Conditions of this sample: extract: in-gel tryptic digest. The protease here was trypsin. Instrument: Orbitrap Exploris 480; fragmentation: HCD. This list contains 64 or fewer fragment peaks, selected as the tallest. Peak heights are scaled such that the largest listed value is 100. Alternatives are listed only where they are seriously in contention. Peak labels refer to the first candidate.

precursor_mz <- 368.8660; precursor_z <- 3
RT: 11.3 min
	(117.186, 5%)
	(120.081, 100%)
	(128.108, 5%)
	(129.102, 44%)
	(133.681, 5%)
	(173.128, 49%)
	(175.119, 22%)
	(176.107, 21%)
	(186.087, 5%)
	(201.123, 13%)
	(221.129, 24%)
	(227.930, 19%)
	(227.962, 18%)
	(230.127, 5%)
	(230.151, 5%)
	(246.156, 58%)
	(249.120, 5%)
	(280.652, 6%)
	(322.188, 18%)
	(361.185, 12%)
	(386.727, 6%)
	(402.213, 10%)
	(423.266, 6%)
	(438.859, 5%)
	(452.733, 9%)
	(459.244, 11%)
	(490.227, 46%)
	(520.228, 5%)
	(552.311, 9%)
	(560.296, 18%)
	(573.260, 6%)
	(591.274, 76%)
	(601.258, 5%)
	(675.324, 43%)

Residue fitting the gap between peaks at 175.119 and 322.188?
Observed difference: 147.069. Matching residue: phenylalanine (F). Residue mass: 147.068.

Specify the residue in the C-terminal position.
R = arginine.

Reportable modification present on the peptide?
No, there is none to report.

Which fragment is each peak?
175.12: y1, 322.19: y2, 459.24: y3, 230.13: y3++, 560.30: y4, 280.65: y4++, 675.32: y5, 402.21: y6++, 452.73: y7++, 201.12: b2, 173.13: a2, 230.15: int. TK, 120.08: immonium F

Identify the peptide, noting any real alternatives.
TVTKDTHFR
Chance of being right: 99%

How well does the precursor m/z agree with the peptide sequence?
Theoretical m/z = 368.8647, thus error = +3.4 ppm.

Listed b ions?
b2.

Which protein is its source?
Cytochrome P450 (LOC101712634, G5C9V9, Heterocephalus glaber), residues 370 to 378.